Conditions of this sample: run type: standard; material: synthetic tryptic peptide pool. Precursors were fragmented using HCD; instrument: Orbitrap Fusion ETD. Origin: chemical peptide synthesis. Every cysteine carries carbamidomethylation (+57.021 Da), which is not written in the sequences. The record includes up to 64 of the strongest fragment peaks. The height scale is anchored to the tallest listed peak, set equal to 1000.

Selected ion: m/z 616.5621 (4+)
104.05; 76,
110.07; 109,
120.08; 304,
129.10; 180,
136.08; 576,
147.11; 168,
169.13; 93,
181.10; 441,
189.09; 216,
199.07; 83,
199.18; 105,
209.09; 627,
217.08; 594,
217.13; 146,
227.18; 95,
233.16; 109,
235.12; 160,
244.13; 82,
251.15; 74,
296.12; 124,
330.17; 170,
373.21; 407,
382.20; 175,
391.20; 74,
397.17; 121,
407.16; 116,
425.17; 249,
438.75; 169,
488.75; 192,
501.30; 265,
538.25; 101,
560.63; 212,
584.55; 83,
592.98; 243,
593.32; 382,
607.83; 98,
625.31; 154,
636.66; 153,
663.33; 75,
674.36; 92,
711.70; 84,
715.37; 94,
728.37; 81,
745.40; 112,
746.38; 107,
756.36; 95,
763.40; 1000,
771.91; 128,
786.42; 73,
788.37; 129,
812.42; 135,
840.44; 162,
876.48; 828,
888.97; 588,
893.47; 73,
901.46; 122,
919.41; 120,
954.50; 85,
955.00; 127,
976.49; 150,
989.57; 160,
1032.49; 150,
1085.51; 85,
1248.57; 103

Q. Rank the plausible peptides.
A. EPSEIMPHIYNYLIFDKPEK
Chance of being right: 99%
Alternative assignments: nothing close

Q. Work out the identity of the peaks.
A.
* 763.40 = y6
* 876.48 = y7
* 209.09 = b2-H2O
* 217.08 = internal-SE
* 888.97 = y14^2
* 136.08 = Y immonium
* 373.21 = y3
* 593.32 = y14^3 iso1
* 120.08 = F immonium
* 501.30 = y4
* 425.17 = b4-H2O
* 592.98 = y14^3
* 189.09 = internal-SE-CO
* 560.63 = y13^3
* 129.10 = y1-H2O
* 382.20 = y6^2
* 330.17 = internal-SEI
* 438.75 = y7^2
* 147.11 = y1
* 840.44 = y13^2
* 235.12 = internal-PH
* 989.57 = y8
* 625.31 = internal-PHIYN
* 636.66 = y15^3
* 788.37 = internal-PHIYNY
* 771.91 = y12^2
* 955.00 = y15^2 iso1
* 296.12 = b3-H2O
* 110.07 = H immonium
* 746.38 = y18^3
* 199.18 = internal-LI-CO
* 538.25 = b5-H2O
* 227.18 = internal-LI
* 715.37 = y11^2
* 674.36 = y16^3
* 954.50 = y15^2
* 199.07 = internal-SE-H2O
* 244.13 = internal-DK
* 104.05 = M immonium
* 391.20 = internal-IYN
* 251.15 = y4^2

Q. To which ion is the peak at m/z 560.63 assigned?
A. That's y13^3 at m/z 560.63, in other words the last 13 residues (HIYNYLIFDKPEK), charge 3+.